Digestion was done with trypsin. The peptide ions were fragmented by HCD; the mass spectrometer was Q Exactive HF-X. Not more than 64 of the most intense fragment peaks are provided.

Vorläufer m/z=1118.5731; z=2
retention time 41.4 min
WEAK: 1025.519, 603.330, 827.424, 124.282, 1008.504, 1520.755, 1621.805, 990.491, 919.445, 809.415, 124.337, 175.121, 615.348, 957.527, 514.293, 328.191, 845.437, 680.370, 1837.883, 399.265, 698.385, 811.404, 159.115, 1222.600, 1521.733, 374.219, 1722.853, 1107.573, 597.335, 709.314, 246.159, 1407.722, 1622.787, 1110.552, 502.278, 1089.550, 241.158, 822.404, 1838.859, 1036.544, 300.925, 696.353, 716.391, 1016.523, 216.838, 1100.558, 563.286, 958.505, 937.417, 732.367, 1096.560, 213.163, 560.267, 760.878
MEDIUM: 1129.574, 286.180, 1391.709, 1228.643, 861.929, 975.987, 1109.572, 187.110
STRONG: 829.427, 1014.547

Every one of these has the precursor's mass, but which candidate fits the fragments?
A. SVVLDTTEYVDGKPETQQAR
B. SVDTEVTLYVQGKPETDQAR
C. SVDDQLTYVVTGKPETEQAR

Answer A: SVVLDTTEYVDGKPETQQAR.

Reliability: firm, 99%
Interpreted peaks: 829.43 = y7, 1014.55 = y9, 1129.57 = y10, 286.18 = b3, 1391.71 = y12, 1228.64 = y11, 861.93 = y15++, 975.99 = y17++, 1109.57 = parent-H2O++, 187.11 = b2, 1025.52 = y18++, 603.33 = y5, 827.42 = b8-H2O, 1008.50 = b9, 1520.76 = y13, 1621.81 = y14, 990.49 = b9-H2O, 919.45 = y16++, 175.12 = y1, 615.35 = b6, 957.53 = y8, 514.29 = b5, 328.19 = int(VLD), 845.44 = b8, 1837.88 = y16, 399.27 = b4, 698.39 = b7-H2O, 811.40 = y14++, 159.12 = a2, 1222.60 = b11, 374.22 = y3, 1722.85 = y15, 1107.57 = b10, 597.34 = b6-H2O, 246.16 = y2, 1407.72 = b13, 502.28 = y4, 696.35 = y12++, 716.39 = b7, 1016.52 = y18-H2O++, 732.37 = y6, 213.16 = int(VL), 760.88 = y13++